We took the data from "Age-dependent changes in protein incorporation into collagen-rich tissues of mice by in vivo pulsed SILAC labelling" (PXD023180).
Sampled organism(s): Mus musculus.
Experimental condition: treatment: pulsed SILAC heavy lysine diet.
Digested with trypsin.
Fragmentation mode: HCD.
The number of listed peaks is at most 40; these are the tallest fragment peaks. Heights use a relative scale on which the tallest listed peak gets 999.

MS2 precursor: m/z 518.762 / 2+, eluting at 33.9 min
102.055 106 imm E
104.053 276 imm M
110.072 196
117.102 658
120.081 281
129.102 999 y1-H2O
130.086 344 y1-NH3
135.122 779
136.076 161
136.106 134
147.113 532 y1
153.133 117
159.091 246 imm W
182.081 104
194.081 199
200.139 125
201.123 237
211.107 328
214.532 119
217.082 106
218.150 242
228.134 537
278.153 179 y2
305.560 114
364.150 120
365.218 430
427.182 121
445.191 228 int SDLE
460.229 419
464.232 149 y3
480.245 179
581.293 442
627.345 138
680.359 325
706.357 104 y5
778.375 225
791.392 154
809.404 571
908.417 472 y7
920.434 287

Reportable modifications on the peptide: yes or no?
The answer is no.

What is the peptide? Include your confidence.
KSDLEWMK, 99%

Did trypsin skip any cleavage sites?
Missed cleavages: 1; C-terminal to K1.